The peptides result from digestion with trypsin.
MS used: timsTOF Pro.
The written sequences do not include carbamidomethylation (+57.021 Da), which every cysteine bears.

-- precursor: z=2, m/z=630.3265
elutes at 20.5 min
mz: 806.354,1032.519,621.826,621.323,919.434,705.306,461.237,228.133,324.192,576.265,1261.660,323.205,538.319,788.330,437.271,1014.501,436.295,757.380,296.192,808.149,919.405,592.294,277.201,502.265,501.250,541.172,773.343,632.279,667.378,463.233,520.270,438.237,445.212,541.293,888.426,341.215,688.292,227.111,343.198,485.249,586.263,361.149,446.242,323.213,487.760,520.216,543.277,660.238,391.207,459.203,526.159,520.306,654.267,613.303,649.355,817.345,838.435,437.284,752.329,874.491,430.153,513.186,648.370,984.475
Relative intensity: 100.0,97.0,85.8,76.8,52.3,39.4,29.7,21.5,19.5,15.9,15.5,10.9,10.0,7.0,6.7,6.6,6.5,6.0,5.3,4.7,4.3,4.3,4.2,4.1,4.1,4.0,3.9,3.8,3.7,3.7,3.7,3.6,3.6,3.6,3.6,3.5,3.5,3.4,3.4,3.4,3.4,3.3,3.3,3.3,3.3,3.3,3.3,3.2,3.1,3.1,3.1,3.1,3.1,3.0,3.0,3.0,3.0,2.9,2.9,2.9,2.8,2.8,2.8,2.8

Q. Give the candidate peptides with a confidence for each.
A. QVILTEDGQEK
Chance of being right: 0.99
Not ruled out: none found

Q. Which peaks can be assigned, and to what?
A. 228.13 b2, 323.21 b3-18, 324.19 b3-17, 341.22 b3, 436.30 b4-18, 437.27 b4-17, 461.24 y4, 538.32 b5-17, 576.27 y5, 621.32 precursor-18^2, 621.83 precursor-17^2, 667.38 b6-17, 688.29 y6-17, 705.31 y6, 788.33 y7-18, 806.35 y7, 838.44 b8-18, 919.43 y8, 1014.50 y9-18, 1032.52 y9

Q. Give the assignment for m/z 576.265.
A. m/z 576.265 represents y5, namely the last 5 residues (DGQEK), charge 1+.

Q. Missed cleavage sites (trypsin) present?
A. No site was missed.

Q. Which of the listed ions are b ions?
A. b2 and b3.

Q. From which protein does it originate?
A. Protein translocase subunit SecA (secA, B8H392), residues 260 to 270.